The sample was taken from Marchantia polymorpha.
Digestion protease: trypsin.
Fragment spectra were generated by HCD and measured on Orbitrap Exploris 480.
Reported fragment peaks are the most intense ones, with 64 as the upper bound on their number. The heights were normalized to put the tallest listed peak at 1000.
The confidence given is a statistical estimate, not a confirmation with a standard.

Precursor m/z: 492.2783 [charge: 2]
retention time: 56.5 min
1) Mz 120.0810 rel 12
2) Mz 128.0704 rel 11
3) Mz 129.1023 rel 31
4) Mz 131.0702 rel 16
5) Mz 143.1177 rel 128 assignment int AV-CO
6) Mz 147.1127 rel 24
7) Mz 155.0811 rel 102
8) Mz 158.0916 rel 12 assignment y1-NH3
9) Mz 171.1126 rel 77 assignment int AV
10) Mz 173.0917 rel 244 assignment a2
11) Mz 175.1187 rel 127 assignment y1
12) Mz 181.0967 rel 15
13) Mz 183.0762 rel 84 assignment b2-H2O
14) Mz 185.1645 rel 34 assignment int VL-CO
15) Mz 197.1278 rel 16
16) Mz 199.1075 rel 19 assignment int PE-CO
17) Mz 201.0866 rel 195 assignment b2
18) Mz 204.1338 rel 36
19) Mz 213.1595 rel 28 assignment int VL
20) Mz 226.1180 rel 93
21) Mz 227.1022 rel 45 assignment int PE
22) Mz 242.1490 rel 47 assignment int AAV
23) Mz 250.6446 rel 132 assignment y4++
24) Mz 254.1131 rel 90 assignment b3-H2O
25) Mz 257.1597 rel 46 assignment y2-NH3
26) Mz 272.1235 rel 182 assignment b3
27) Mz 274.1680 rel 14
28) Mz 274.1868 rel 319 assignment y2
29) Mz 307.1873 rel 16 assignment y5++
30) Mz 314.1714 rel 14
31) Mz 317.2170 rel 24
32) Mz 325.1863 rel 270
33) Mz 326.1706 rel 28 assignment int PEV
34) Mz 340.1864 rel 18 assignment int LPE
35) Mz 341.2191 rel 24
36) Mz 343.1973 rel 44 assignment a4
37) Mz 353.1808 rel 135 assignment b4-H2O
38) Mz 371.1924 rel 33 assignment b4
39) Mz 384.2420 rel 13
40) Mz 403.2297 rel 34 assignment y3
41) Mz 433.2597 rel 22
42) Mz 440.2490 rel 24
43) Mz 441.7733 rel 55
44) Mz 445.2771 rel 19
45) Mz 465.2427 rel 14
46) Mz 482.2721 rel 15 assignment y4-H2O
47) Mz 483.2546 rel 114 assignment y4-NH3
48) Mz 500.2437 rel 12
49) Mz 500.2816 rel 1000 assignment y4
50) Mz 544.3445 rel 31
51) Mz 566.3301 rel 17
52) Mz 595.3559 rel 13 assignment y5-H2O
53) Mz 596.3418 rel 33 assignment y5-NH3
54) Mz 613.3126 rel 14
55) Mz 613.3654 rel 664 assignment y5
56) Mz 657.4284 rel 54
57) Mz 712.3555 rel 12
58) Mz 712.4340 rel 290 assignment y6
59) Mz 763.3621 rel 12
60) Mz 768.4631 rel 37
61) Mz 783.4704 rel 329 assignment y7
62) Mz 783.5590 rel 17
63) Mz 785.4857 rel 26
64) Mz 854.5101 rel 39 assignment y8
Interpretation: EAAVLPEVR [0.99]
Modifications: none; Chemical formula: C43H74N12O14; Precursor error: -2.7 ppm; Matched intensity: 81%; Bond coverage: 8 of 8; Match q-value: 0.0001; Neutral mass: 982.542 Da